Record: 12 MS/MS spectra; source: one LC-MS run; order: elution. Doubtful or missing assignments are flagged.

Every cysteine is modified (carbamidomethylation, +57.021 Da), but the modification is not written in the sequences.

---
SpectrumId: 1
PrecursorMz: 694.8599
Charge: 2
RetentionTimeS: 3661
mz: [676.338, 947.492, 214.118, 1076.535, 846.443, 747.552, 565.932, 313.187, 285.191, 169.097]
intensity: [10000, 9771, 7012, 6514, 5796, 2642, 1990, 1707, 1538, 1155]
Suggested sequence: AAAVETGIGGTAGSAR 0.90
Modifications: none | Share of listed intensity explained: 88%
Explained peaks: 214.118: b3; 285.191: a4; 313.187: b4; 676.338: y8; 846.443: y10; 947.492: y11; 1076.535: y12

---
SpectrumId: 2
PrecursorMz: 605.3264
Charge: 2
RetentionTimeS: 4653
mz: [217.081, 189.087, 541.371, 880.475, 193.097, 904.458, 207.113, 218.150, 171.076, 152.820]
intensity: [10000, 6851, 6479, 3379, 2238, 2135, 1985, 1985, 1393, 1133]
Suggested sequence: SELDSHPLLAK 0.90
Modifications: none | Share of listed intensity explained: 76%
Explained peaks: 189.087: a2; 217.081: b2; 218.150: y2; 541.371: y5; 880.475: y8

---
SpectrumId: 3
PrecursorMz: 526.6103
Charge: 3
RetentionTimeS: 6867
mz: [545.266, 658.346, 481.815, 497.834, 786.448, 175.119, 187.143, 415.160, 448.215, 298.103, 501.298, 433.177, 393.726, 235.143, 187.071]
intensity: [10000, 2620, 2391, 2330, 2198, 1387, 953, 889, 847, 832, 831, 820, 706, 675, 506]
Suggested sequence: EGEYVTIKLPSGER 0.90
Modifications: none | Share of listed intensity explained: 68%
Explained peaks: 175.119: y1; 187.071: b2; 298.103: b3-H2O; 393.726: y7++; 448.215: y4; 545.266: y5; 658.346: y6; 786.448: y7

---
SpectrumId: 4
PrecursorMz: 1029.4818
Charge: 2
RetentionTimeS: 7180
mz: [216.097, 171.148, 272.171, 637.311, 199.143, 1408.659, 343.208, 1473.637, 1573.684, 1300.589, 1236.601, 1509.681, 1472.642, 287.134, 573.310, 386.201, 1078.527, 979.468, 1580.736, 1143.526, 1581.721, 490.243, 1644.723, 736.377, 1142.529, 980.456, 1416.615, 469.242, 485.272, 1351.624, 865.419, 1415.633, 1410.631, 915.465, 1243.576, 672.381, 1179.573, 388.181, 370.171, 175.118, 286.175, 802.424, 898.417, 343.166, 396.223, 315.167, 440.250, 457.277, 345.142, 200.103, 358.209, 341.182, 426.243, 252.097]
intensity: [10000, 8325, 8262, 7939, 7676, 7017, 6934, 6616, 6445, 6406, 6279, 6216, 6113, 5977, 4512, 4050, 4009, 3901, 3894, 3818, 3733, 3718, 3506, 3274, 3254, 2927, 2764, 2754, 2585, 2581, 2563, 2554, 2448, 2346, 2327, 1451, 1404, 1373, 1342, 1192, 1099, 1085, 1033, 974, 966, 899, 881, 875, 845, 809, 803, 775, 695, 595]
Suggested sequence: VVSQATGDGTYNEVFM(ox)APR 0.99
Modifications: oxidation on M16 | Share of listed intensity explained: 82%
Explained peaks: 171.148: a2; 175.118: y1; 199.143: b2; 200.103: internal QA; 216.097: internal SQ; 272.171: y2; 286.175: b3; 287.134: internal SQA; 315.167: internal VSQ; 343.208: y3; 345.142: internal ATGD; 386.201: internal VSQA; 388.181: internal SQAT; 396.223: b4-H2O; 426.243: y4-CH4SO; 457.277: a5; 485.272: b5; 490.243: y4; 573.310: y5-CH4SO; 637.311: y5; 672.381: y6-CH4SO; 736.377: y6; 865.419: y7; 898.417: b10-H2O; 915.465: y8-CH4SO; 979.468: y8; 1078.527: y9-CH4SO; 1142.529: y9; 1143.526: y9 isotope; 1179.573: y10-CH4SO; 1236.601: y11-CH4SO; 1243.576: y10; 1300.589: y11; 1351.624: y12-CH4SO; 1415.633: y12; 1472.642: y13; 1473.637: y13 isotope; 1573.684: y14; 1580.736: y15-CH4SO; 1644.723: y15

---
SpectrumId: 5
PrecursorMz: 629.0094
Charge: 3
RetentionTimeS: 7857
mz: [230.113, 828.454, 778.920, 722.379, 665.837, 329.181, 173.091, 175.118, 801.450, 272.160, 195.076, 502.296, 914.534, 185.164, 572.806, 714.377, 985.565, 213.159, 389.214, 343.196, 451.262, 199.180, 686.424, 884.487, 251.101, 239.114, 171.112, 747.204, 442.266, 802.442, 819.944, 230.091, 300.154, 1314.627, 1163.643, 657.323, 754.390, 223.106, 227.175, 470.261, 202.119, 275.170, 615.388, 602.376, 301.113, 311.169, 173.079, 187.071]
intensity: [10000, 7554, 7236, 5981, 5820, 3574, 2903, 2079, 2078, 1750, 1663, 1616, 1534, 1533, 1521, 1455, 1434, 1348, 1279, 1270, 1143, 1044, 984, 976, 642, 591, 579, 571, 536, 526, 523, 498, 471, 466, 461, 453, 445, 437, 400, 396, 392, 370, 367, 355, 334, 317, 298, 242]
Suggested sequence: TQVILGENEGIESALRR 0.85 or TQVLLGENEGIESALRR 0.10
Mass alone cannot separate the I and L versions.
Modifications: none | Share of listed intensity explained: 72%
Explained peaks, taking the likeliest candidate: 171.112: internal LG; 175.118: y1; 185.164: internal VI-CO; 187.071: internal GE; 199.180: internal IL-CO; 202.119: a2; 213.159: internal VI; 227.175: internal IL; 230.113: b2; 272.160: internal SAL; 300.154: internal LGE; 301.113: internal GEN; 311.169: b3-H2O; 329.181: b3; 442.266: b4; 451.262: y8++; 572.806: y10++; 602.376: y5; 657.323: y12-NH3++; 665.837: y12++; 722.379: y13++; 778.920: y14++; 819.944: y15-NH3++; 828.454: y15++; 884.487: y8-NH3

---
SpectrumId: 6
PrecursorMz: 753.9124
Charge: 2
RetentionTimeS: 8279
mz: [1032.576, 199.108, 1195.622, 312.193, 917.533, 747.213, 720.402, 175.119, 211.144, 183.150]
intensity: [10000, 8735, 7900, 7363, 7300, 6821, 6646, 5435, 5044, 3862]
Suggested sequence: TPLYDLSTELKAR 0.90
Modifications: none | Share of listed intensity explained: 81%
Explained peaks: 175.119: y1; 183.150: internal PL-CO; 199.108: b2; 211.144: internal PL; 312.193: b3; 917.533: y8; 1032.576: y9; 1195.622: y10

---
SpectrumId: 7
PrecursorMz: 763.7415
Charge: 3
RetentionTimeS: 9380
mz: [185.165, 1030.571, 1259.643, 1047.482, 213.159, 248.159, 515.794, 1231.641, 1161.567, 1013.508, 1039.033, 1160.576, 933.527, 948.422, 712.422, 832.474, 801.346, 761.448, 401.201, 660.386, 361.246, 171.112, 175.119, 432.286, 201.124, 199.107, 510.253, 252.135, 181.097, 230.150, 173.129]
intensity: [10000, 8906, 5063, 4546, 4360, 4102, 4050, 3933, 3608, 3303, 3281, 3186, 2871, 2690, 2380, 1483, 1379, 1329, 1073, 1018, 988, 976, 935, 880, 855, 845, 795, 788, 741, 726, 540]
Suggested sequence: IVSQADARGDFVPTATIDALTK 0.99
Modifications: none | Share of listed intensity explained: 77%
Explained peaks: 171.112: internal PT-CO; 181.097: internal PT-H2O; 185.165: a2; 199.107: internal PT; 213.159: b2; 230.150: y2-H2O; 248.159: y2; 361.246: y3; 401.201: internal ATID; 432.286: y4; 515.794: y10++; 660.386: y6; 761.448: y7; 832.474: y8; 933.527: y9; 1013.508: b10; 1030.571: y10; 1039.033: y20++; 1160.576: b11; 1231.641: a12; 1259.643: b12

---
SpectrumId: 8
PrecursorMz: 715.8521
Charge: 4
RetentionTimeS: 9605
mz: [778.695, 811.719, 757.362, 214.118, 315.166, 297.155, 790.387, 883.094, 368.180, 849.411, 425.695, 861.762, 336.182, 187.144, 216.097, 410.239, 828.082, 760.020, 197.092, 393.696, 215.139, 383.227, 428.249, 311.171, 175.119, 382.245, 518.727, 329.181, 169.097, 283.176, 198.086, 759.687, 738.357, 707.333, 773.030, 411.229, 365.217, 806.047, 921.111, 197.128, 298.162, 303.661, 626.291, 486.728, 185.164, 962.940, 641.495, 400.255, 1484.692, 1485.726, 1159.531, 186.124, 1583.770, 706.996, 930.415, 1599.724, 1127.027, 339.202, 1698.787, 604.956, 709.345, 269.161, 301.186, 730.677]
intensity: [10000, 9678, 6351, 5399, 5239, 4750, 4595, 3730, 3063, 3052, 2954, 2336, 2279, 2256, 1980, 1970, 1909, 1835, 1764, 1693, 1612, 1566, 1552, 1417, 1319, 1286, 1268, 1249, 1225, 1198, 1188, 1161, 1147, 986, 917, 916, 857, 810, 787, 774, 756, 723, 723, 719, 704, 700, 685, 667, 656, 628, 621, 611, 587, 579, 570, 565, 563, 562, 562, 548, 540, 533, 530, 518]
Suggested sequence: VNTLVGSALEAVRGEQAEADDEQM(ox)RR 0.99
Modifications: oxidation on M24 | Share of listed intensity explained: 70%
Explained peaks: 175.119: y1; 186.124: a2; 187.144: internal TL-CO; 197.092: b2-NH3; 197.128: internal TL-H2O; 198.086: internal NT-H2O; 214.118: b2; 215.139: internal TL; 216.097: internal NT; 297.155: b3-H2O; 303.661: y4++; 311.171: internal NTL-H2O; 315.166: b3; 329.181: internal NTL; 336.182: y5-CH4SO++; 368.180: y5++; 393.696: y6-CH4SO++; 400.255: a4; 410.239: b4-H2O; 425.695: y6++; 428.249: b4; 486.728: y8-CH4SO++; 518.727: y8++; 626.291: y16+++; 706.996: y18+++; 707.333: y18+++ isotope; 730.677: y19+++; 759.687: y20+++; 760.020: y20+++ isotope; 778.695: y21+++; 811.719: y22+++; 849.411: y23+++; 883.094: y24+++; 921.111: y25+++; 930.415: y16-NH3++

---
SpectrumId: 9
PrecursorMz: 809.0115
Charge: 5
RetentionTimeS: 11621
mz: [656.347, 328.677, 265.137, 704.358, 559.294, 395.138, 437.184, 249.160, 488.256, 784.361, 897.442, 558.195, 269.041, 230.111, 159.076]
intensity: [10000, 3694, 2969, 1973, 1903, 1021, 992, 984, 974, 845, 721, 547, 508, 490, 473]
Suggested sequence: YICYALLAGDASVLNDRCLNGLKETYAALGVPAGNAAR 0.60
Explained peaks: 159.076: internal AS; 249.160: a2; 328.677: y7++; 395.138: internal CYA; 437.184: b3; 488.256: y5; 559.294: y6; 656.347: y7; 784.361: b6; 897.442: b7

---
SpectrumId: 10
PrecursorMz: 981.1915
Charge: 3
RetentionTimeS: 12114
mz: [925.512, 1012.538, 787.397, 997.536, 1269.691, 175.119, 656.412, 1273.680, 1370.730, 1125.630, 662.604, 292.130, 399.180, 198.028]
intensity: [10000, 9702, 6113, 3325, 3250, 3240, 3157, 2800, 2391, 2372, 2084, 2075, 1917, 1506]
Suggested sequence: NFHLFQPLLYQVATGSLSPGDIASPLR 0.90
Modifications: none | Share of listed intensity explained: 93%
Explained peaks: 175.119: y1; 292.130: internal YQ; 399.180: b3; 656.412: y6; 787.397: b6; 925.512: y9; 997.536: b8; 1012.538: y10; 1125.630: y11; 1269.691: y13; 1273.680: b10; 1370.730: y14

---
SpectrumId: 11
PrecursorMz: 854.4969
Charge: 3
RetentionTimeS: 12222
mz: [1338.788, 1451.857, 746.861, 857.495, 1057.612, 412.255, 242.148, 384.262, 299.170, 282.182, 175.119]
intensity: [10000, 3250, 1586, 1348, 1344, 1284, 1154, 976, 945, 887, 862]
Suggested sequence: AGLGLLEGAQTVLPLASIYHLGLVR 0.45 or AGLGLLEGAQTVLPLASIYHLGIVR 0.45
Mass alone cannot separate the I and L versions.
Explained peaks, taking the likeliest candidate: 175.119: y1; 242.148: b3; 282.182: internal PLA; 299.170: b4; 412.255: b5; 857.495: y7; 1057.612: y9; 1338.788: y12; 1451.857: y13

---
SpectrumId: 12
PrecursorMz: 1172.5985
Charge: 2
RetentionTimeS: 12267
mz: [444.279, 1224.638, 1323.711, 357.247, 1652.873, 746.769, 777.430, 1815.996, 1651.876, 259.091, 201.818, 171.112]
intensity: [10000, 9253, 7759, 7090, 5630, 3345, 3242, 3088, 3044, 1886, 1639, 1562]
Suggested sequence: GIEETYSQLVYNGLWFSPLK 0.90
Modifications: none | Share of listed intensity explained: 86%
Explained peaks: 171.112: b2; 259.091: internal EE; 357.247: y3; 444.279: y4; 777.430: y6; 1224.638: y10; 1323.711: y11; 1651.876: y14; 1652.873: y14 isotope

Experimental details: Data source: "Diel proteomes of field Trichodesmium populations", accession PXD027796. Conditions of this sample: organism: Trichodesmium; material: colonies of mixed morphology; setting: open ocean surface, subtropical Atlantic; extract: SDS protein extract, tryptic digest. Enzyme used for proteolysis: trypsin. These spectra were measured on Q Exactive HF.